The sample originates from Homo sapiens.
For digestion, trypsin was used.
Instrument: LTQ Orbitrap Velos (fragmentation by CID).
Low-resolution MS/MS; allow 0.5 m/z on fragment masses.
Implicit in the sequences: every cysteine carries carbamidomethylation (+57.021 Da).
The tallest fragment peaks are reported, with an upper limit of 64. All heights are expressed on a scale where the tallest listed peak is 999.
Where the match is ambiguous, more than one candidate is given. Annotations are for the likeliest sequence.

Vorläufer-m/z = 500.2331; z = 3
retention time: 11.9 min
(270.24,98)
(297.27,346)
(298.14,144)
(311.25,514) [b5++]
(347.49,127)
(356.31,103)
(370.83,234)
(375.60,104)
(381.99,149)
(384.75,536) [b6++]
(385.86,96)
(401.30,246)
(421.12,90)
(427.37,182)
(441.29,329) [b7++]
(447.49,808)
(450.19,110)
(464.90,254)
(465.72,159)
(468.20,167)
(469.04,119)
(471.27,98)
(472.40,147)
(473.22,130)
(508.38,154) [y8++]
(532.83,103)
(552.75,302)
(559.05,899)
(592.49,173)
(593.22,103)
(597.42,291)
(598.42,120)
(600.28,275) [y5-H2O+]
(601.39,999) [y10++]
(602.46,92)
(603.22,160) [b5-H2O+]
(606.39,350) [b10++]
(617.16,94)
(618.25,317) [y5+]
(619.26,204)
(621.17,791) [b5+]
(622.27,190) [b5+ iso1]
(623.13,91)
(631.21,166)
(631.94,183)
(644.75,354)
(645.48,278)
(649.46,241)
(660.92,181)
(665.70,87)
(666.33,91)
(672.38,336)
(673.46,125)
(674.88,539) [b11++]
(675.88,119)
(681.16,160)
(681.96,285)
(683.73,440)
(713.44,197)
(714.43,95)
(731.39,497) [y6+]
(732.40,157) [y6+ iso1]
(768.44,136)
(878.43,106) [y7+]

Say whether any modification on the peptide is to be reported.
The answer is yes: a SILAC label on K12.

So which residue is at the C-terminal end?
Lysine (K)

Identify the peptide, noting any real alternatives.
#1 HCADHFLNSEHK(+4) (very high, 99%)